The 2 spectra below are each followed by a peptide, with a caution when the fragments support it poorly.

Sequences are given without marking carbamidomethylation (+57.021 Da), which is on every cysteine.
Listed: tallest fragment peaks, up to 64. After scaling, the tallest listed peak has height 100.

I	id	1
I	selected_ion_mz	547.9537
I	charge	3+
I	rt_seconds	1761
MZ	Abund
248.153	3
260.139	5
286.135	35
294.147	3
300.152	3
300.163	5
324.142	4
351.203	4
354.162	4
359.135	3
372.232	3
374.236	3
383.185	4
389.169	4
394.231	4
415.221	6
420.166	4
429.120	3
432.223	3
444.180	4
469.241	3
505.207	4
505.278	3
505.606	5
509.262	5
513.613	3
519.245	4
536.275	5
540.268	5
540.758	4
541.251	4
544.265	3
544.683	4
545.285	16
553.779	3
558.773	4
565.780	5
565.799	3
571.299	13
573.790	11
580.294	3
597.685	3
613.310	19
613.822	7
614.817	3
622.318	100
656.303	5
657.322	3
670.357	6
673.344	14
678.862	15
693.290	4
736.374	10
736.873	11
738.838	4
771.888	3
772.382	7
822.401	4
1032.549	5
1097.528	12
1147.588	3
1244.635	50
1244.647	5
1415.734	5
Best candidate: VADLPGGPLNHHWTK
Estimated confidence: 0.80
Other candidates: VADLPGGPINHHWTK, 0.20
Mass alone cannot separate the I and L versions.
Peak annotations for the first candidate: 286.135 (b3) | 300.152 (internal ADL) | 324.142 (internal HW) | 389.169 (internal NHH) | 536.275 (b11 2+) | 545.285 (y9 2+) | 571.299 (y4) | 573.790 (y10 2+) | 613.310 (y11-H2O 2+) | 622.318 (y11 2+) | 670.357 (y12-NH3 2+) | 678.862 (y12 2+) | 736.374 (y13 2+) | 736.873 (y13 2+ isotope) | 771.888 (y14 2+) | 822.401 (y6) | 1032.549 (y8)

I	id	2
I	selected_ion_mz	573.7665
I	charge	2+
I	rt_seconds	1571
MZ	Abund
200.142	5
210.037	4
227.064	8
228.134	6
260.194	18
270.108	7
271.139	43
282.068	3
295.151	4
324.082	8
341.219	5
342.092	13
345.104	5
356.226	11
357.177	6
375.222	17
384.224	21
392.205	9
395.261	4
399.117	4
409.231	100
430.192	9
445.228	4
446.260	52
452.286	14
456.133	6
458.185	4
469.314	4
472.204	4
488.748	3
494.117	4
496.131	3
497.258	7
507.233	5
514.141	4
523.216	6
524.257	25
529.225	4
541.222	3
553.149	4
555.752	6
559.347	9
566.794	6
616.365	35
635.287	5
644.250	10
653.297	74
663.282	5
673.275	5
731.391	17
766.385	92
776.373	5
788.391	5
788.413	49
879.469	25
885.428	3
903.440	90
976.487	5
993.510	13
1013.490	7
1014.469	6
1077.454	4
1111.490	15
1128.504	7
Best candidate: DQDGDGIADLK
Estimated confidence: 0.99
Other candidates: -
Theoretical neutral mass: 1145.5200 Da; Matched intensity: 36%; Bonds covered: 8 of 10; Source protein: L-sorbosone dehydrogenase (CCNA_00817, A0A0H3C4N5); Protein positions: 138-148; Residues whose order the peaks leave open: D1-Q2, L10-K11
Peak annotations: 227.064 (b2-NH3) | 260.194 (y2) | 342.092 (b3-NH3) | 345.104 (internal DGDG) | 357.177 (internal DGIA) | 375.222 (y3) | 399.117 (b4-NH3) | 446.260 (y4) | 514.141 (b5-NH3) | 559.347 (y5) | 616.365 (y6) | 731.391 (y7) | 788.413 (y8) | 885.428 (y9-H2O) | 903.440 (y9) | 1013.490 (y10-H2O) | 1014.469 (y10-NH3)

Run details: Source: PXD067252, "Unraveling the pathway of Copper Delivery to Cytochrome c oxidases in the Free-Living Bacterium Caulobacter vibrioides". Sample source (organism): Caulobacter vibrioides NA1000. For digestion, trypsin was used. These spectra were measured on timsTOF Pro.